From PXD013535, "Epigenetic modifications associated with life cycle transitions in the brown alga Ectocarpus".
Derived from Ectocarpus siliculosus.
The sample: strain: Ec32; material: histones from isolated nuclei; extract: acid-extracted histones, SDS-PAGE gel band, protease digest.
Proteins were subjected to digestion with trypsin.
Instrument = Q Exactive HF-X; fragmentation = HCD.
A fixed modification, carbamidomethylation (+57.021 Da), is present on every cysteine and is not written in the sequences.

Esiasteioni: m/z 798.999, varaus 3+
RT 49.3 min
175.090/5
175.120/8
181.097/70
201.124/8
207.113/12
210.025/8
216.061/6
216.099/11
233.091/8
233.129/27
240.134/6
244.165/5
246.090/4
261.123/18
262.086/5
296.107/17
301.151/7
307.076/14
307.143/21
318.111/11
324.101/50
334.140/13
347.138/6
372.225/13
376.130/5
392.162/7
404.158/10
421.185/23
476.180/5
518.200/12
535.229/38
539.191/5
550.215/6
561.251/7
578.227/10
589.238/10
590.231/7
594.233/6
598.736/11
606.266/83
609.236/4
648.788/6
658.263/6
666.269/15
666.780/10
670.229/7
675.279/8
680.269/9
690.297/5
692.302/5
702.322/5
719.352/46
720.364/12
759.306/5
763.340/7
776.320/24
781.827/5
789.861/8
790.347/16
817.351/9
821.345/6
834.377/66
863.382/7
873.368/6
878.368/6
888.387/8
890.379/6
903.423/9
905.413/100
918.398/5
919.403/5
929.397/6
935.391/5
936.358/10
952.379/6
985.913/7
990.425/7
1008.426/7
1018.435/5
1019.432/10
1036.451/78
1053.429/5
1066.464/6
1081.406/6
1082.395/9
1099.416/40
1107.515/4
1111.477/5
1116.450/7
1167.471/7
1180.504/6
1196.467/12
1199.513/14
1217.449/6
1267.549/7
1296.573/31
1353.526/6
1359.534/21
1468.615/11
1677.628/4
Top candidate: YCTNMEKGDPYMADIANNCK
Match confidence: firm, 99%
Modifications: only the fixed ones
Calculated monoisotopic mass: 2393.9749 Da
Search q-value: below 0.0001
Taxon: Ectocarpus siliculosus
Neutral mass: 2393.975 Da
Stretches of unproven order: E6-K7, G8-D9, C19-K20
Peaks accounted for:
y2: 307.14
y3: 421.19
y4: 535.23
y5: 606.27
y6: 719.35
y7: 834.38
y8: 905.41
y9: 1036.45
y10: 1199.51
y11: 1296.57
y11 2+: 648.79
y13: 1468.62
y15 2+: 863.38
y17 2+: 985.91
y19 2+: 1116.45
b2: 324.10
b4: 539.19
b5: 670.23
b9: 1099.42
b9 2+: 550.22
b10: 1196.47
b10 2+: 598.74
b11: 1359.53
b11 2+: 680.27
y3-NH3: 404.16
y4-NH3: 518.20
y5-NH3: 589.24
y6-NH3: 702.32
y7-NH3: 817.35
y8-NH3: 888.39
y9-H2O: 1018.44
y9-NH3: 1019.43
y14-H2O 2+: 789.86
y14-NH3 2+: 790.35
b9-H2O: 1081.41
b9-NH3: 1082.40
b10-NH3 2+: 590.23
a2: 296.11
int(TN): 216.10
int(PY-CO): 233.13
int(NM): 246.09
int(PY): 261.12
int(CT): 262.09
int(KGD): 301.15
int(MAD): 318.11
int(TNM): 347.14
int(CTN): 376.13
int(PYM): 392.16
int(TNME): 476.18
int(PYMAD): 578.23